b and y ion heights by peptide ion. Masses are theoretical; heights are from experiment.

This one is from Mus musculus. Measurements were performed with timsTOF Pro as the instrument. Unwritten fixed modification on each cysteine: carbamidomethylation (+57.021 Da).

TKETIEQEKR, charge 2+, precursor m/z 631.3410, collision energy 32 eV
303.214	26	y2
359.193	46	b3
432.257	7	y3
460.240	26	b4
560.315	25	y4
573.324	24	b5
689.358	59	y5
702.367	21	b6
802.442	43	y6
830.425	6	b7
903.489	73	y7
959.468	17	b8
1032.532	100	y8
1087.563	8	b9

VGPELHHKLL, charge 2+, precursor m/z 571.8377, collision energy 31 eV
373.281	100	y3
383.193	70	b4
496.277	80	b5
510.340	87	y4
633.336	68	b6
647.399	92	y5
760.483	70	y6
770.394	65	b7
889.525	38	y7
898.489	51	b8
986.578	48	y8
1011.573	17	b9
1043.600	48	y9

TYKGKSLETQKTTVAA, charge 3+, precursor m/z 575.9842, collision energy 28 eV
389.727	82	b7 2+
393.213	59	b3
410.232	56	y8 2+
454.248	66	b8 2+
531.295	39	y10 2+
568.801	48	b10 2+
578.330	82	b5
590.351	42	y6
632.848	68	b11 2+
638.859	96	y12 2+
665.362	38	b6
667.370	38	y13 2+
683.372	85	b12 2+
718.409	23	y7
731.417	90	y14 2+
733.896	100	b13 2+
778.446	39	b7
783.430	58	b14 2+
812.949	47	y15 2+
818.949	57	b15 2+
819.457	51	y8
907.488	51	b8
948.500	48	y9
1008.536	18	b9

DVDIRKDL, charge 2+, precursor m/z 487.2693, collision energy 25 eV
330.130	33	b3
375.224	31	y3
443.214	59	b4
531.325	79	y4
599.315	38	b5
644.409	100	y5
727.410	38	b6
759.436	96	y6
842.437	19	b7
858.504	7	y7

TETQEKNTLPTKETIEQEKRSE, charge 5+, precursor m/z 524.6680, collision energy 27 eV
324.669	24	y5 2+
332.145	12	b3
359.174	17	b6 2+
388.698	35	y6 2+
391.194	25	y3
416.196	12	b7 2+
453.220	22	y7 2+
460.204	40	b4
466.720	21	b8 2+
509.762	54	y8 2+
519.289	80	y4
523.262	16	b9 2+
560.286	42	y9 2+
589.246	15	b5
624.807	65	y10 2+
648.331	49	y5
686.359	17	b12 2+
688.854	66	y11 2+
717.341	7	b6
739.378	48	y12 2+
750.881	10	b13 2+
776.390	41	y6
787.905	100	y13 2+
831.384	34	b7
844.447	20	y14 2+
894.971	21	y15 2+
905.432	45	y7
932.432	19	b8
951.992	25	y16 2+
1018.516	20	y8
1045.516	25	b9

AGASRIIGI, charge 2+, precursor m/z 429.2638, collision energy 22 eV
302.207	21	y3
415.292	18	y4
443.236	17	b5
556.320	78	b6
571.393	17	y5
658.425	50	y6
669.404	69	b7
726.426	79	b8
729.462	22	y7
786.483	100	y8

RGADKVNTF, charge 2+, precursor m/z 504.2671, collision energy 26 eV
381.177	18	y3
400.194	32	b4
480.245	14	y4
528.289	65	b5
608.340	5	y5
627.357	100	b6
723.367	9	y6
741.400	61	b7
794.404	7	y7
842.448	16	b8
851.426	11	y8

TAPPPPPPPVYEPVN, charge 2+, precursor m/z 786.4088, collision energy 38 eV
329.182	84	y3
367.198	100	b4
458.225	23	y4
464.250	82	b5
561.303	48	b6
621.288	54	y5
658.356	33	b7
817.409	99	y7
914.462	10	y8
1011.515	20	y9